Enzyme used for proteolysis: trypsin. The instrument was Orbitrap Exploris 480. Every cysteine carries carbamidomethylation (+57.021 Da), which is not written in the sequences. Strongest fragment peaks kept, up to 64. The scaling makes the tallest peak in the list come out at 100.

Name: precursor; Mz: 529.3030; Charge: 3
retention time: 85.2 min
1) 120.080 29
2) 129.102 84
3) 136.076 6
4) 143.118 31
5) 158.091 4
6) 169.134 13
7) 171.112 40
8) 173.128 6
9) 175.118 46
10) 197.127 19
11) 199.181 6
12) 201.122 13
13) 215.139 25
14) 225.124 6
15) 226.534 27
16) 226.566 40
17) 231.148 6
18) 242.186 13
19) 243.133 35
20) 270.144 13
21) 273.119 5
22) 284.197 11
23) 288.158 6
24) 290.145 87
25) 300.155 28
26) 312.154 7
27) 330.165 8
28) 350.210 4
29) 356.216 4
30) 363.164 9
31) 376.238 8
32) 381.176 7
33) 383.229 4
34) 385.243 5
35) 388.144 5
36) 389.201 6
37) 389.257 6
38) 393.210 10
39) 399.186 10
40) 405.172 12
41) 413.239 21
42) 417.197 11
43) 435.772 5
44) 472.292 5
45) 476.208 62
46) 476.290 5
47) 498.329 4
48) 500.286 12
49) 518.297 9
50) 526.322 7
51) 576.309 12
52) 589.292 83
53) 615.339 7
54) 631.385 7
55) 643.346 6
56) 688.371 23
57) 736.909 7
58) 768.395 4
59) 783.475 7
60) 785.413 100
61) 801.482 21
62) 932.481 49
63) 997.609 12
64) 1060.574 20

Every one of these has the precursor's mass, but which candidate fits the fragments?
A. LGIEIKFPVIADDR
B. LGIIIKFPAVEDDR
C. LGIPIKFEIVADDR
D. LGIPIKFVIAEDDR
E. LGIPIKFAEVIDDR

LGIEIKFPVIADDR, listed as A. Number of matched b and y ions: 16 for A, 6 for B, 8 for C, 6 for D and 6 for E.

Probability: 99%
Explained peaks: 120.08 Imm-F, 143.12 a2, 158.09 y1-NH3, 169.13 PV-CO internal, 171.11 b2, 175.12 y1, 197.13 PV internal, 215.14 IE-CO internal, 225.12 IE-H2O internal, 242.19 IK internal, 243.13 IE internal, 273.12 y2-NH3, 284.20 b3, 290.15 y2, 300.16 GIE internal, 356.22 IEI internal, 385.24 a4, 388.14 y3-NH3, 393.21 y7++, 405.17 y3, 413.24 b4, 472.29 KFPV internal, 476.21 y4, 498.33 a5, 518.30 EIKF internal, 526.32 b5, 589.29 y5, 643.35 y11-NH3++, 736.91 y13++, 783.48 b7-H2O, 785.41 y7, 801.48 b7, 932.48 y8, 997.61 b9, 1060.57 y9